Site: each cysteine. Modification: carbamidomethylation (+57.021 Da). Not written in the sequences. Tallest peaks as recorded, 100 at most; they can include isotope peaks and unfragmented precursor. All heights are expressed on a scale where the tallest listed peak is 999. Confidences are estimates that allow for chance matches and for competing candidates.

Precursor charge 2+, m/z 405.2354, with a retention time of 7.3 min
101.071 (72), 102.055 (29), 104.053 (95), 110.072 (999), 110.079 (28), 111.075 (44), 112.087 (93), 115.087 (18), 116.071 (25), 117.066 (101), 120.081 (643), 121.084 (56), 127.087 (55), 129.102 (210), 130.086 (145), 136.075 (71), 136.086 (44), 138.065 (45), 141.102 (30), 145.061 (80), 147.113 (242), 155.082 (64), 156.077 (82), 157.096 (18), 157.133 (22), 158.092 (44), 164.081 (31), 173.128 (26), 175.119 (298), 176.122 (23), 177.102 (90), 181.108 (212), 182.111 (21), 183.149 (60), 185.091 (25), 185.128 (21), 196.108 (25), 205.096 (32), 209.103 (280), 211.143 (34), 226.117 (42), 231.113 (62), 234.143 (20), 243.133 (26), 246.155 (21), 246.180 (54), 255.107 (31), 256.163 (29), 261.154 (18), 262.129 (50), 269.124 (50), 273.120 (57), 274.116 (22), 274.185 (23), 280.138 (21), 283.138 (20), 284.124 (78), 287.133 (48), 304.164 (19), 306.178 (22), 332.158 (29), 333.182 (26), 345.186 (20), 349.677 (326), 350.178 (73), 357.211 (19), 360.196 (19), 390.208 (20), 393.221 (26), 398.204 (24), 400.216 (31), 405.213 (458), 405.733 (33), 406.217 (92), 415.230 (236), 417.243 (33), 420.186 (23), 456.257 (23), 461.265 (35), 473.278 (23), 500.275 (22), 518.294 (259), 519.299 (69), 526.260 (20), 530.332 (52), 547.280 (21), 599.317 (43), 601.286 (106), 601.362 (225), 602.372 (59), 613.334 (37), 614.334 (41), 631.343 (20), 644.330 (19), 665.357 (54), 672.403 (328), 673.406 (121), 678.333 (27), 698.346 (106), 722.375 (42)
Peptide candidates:
1) HAALLER 99%
Matched intensity: 36%
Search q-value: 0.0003
Neutral mass: 808.456 Da
Residues whose order the peaks leave open: none
What each peak is: 102.055 is imm(E) | 110.072 is imm(H) | 111.075 is imm(H) M+1 | 112.087 is imm(R-NH3) | 158.092 is y1-NH3 | 175.119 is y1 | 176.122 is y1 M+1 | 181.108 is a2 | 182.111 is a2 M+1 | 209.103 is b2 | 256.163 is internal AAL | 262.129 is b3-H2O | 280.138 is b3 | 287.133 is y2-NH3 | 304.164 is y2 | 393.221 is b4 | 400.216 is y3-NH3 | 417.243 is y3 | 530.332 is y4 | 601.362 is y5 | 672.403 is y6 | 673.406 is y6 M+1

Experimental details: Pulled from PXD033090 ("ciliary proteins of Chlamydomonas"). Taxon: Chlamydomonas reinhardtii. Sample conditions: strain: 21gr (CC-1690, mt+); genotype: wild type; material: cilia. Digestion: trypsin. Recorded with HCD fragmentation (instrument: Q Exactive HF).